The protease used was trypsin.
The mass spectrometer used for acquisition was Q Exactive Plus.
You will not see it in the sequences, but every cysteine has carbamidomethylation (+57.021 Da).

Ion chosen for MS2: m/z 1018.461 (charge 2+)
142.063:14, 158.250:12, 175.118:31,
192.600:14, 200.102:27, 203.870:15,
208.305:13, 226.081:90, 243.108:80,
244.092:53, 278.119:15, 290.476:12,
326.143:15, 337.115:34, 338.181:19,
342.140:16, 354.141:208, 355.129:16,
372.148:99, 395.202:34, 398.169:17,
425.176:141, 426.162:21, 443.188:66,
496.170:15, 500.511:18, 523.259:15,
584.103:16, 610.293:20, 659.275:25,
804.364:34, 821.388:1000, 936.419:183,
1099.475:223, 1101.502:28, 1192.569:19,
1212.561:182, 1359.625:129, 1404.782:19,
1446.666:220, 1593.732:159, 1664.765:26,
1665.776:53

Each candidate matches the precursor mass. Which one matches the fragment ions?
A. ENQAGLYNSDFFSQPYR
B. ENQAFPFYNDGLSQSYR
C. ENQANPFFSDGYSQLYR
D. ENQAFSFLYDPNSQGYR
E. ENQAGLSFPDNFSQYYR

The answer is D.

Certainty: 0.99
Fragment assignments: 175.12 (y1); 338.18 (y2); 395.20 (y3); 523.26 (y4); 610.29 (y5); 821.39 (y7); 936.42 (y8); 1099.48 (y9); 1212.56 (y10); 1359.63 (y11); 1446.67 (y12); 1593.73 (y13); 1664.77 (y14); 244.09 (b2); 372.15 (b3); 443.19 (b4); 804.36 (y7-NH3); 226.08 (b2-H2O); 354.14 (b3-H2O); 425.18 (b4-H2O); 426.16 (b4-NH3); 659.28 (b6-H2O); 200.10 (QA internal); 243.11 (NQ internal)